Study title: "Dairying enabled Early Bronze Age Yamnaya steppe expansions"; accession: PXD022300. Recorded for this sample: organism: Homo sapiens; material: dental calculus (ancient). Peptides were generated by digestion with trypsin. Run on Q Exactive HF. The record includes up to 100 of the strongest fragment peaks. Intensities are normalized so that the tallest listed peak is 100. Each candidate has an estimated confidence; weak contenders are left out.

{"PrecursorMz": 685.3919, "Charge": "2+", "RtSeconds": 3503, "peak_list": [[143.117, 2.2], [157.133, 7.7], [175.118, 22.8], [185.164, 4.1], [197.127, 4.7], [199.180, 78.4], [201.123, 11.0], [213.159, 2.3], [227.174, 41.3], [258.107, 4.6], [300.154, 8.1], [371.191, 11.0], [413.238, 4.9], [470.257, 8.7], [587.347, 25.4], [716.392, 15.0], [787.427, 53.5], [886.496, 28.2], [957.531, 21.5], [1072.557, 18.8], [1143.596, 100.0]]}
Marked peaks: 175.118 [y1], 199.180 [a2], 227.174 [b2], 258.107 [int. ADA], 300.154 [int. IAD], 371.191 [int. IADA], 413.238 [b4], 587.347 [y5], 716.392 [y6], 787.427 [y7], 886.496 [y8], 957.531 [y9], 1072.557 [y10], 1143.596 [y11]
Candidate sequences: {"IIADAVAEGLIER": 0.99}
Theoretical neutral mass: 1368.7613 Da
Bonds covered: 8 of 12
Stretches of unproven order: G9-E12